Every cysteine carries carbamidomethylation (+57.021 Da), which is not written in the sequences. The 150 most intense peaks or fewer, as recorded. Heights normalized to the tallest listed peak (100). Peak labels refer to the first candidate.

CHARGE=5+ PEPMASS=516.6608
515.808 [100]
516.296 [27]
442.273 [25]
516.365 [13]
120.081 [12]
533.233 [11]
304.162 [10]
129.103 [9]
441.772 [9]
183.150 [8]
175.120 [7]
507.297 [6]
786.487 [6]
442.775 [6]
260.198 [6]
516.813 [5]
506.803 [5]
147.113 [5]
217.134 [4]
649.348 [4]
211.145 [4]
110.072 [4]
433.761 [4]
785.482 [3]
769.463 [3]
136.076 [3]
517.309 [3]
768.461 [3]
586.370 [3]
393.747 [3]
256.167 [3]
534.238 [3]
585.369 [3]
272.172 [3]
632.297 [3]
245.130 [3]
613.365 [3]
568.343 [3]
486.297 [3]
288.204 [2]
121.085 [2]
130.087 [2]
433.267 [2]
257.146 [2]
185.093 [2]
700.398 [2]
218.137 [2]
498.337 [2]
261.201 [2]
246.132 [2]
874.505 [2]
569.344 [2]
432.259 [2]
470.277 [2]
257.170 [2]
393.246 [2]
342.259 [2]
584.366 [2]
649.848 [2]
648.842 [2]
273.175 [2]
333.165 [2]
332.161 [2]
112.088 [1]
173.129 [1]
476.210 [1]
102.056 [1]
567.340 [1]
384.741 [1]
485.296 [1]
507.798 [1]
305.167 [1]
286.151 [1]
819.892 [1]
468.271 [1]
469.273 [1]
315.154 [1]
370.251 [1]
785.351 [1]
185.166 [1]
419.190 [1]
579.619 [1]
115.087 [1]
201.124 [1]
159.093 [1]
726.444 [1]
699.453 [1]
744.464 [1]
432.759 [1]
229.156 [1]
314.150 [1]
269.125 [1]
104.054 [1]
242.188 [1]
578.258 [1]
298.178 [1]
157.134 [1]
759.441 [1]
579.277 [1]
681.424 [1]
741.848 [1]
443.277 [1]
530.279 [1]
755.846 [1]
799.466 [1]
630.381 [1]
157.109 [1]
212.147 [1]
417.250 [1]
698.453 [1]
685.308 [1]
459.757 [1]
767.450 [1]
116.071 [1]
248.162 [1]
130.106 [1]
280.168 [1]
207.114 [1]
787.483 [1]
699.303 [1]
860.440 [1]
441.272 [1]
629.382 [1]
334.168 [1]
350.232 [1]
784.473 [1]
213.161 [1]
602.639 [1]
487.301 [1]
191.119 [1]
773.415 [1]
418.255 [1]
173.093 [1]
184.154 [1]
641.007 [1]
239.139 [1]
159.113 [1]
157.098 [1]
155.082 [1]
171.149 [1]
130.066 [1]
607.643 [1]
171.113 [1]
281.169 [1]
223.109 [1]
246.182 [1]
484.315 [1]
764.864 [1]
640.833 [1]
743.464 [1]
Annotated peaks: {"175.120": "y1", "304.162": "y2", "419.190": "y3", "476.210": "y4", "533.233": "y5", "632.297": "y6", "286.151": "b2", "578.258": "b4", "699.303": "b11++", "755.846": "b12++", "819.892": "b13++", "579.277": "b14+++", "157.109": "y1-H2O", "269.125": "b2-NH3", "102.056": "a1", "256.167": "internal VVG", "112.088": "imm R-NH3", "120.081": "imm F", "136.076": "imm Y", "121.085": "imm F 13C", "305.167": "y2 13C", "534.238": "y5 13C"}
Shortlist:
1. ERYEKGENDEFLKPIVVGGDER | 99%
PTMs: none
Chemical formula: C112H175N31O39
Calculated monoisotopic mass: 2578.2663 Da
Bond coverage: 12 of 21
Protein: 2,3-bisphosphoglycerate-independent phosphoglycerate mutase (emp-6, Q7S5B2)
Location: 227-248
Protein's organism: Neurospora crassa
Neutral mass: 2578.268 Da

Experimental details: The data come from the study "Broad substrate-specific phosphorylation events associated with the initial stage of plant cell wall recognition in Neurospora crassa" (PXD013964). The sample under study is from Neurospora crassa. Experimental condition: strain: FGSC 2489; genotype: wild type; medium: Vogel's salts, pre-grown on 2% sucrose; treatment: cellobiose; dose: 0.5%; time: 2 minute. The proteins were cleaved with trypsin. Analysis was carried out on Q Exactive.